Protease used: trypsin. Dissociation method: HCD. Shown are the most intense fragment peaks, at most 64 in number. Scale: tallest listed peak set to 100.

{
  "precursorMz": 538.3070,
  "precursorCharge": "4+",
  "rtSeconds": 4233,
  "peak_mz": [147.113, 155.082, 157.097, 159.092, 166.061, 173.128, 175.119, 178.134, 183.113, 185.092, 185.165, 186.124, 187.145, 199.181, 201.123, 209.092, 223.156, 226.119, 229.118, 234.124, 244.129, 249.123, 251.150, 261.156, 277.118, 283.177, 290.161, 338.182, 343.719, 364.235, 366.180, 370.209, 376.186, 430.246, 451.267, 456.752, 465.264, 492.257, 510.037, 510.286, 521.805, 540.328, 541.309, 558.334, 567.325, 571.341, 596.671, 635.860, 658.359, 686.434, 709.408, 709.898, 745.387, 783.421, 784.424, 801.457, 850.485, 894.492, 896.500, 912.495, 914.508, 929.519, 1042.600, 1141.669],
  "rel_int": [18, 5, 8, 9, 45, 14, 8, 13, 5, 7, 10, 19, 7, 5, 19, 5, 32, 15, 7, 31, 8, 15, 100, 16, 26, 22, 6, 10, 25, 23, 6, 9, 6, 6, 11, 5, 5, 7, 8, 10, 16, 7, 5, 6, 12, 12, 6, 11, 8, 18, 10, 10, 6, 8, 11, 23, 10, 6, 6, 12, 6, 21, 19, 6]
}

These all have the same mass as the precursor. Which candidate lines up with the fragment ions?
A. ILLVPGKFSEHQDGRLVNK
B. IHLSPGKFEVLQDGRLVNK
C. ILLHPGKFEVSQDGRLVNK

B = IHLSPGKFEVLQDGRLVNK.

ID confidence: high
Matched peaks: 147.113 y1 | 155.082 int(PG) | 157.097 int(SP-CO) | 173.128 int(LS-CO) | 183.113 int(LS-H2O) | 185.092 int(SP) | 186.124 int(GK) | 201.123 int(LS) | 223.156 a2 | 229.118 int(EV) | 244.129 y2-NH3 | 249.123 int(FE-CO) | 251.150 b2 | 261.156 y2 | 277.118 int(FE) | 283.177 int(PGK) | 338.182 int(HLS) | 343.719 y6^2+ | 364.235 b3 | 370.209 b10^3+ | 376.186 int(FEV) | 430.246 int(PGKF) | 451.267 b4 | 456.752 y8-NH3^2+ | 465.264 y8^2+ | 510.037 y18^4+ | 510.286 y18^4+ iso1 | 521.805 y9^2+ | 567.325 y15^3+ | 571.341 y10^2+ | 635.860 y11^2+ | 658.359 int(PGKFEV) | 686.434 y6 | 801.457 y7 | 850.485 y15^2+ | 912.495 y8-NH3 | 929.519 y8 | 1042.600 y9 | 1141.669 y10